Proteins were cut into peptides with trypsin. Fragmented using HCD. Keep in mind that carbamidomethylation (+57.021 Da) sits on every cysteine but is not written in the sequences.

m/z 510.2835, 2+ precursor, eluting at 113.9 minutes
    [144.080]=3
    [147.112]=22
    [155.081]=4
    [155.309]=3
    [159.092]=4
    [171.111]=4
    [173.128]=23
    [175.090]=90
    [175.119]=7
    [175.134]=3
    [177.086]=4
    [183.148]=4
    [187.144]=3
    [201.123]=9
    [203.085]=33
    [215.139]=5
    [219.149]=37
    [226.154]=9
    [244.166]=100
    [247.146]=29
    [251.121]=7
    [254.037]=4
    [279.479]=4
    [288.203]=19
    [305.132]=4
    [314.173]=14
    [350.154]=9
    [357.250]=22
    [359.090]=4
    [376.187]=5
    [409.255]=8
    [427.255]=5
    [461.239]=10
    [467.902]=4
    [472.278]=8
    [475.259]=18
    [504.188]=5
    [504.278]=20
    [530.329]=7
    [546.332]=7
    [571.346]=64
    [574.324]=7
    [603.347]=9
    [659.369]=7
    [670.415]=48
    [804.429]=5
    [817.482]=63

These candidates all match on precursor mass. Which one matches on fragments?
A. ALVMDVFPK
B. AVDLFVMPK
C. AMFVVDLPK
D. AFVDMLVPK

C, that is, AMFVVDLPK. Count the b and y ions that match: 2 for A, 3 for B, 9 for C and 2 for D.

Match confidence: secure, 99%
Ion assignments:
mz,ion
147.112,y1
175.090,a2
203.085,b2
219.149,FV-CO internal
226.154,y2-H2O
244.166,y2
247.146,FV internal
314.173,VVD internal
350.154,b3
357.250,y3
427.255,VVDL internal
461.239,FVVD internal
472.278,y4
571.346,y5
670.415,y6
817.482,y7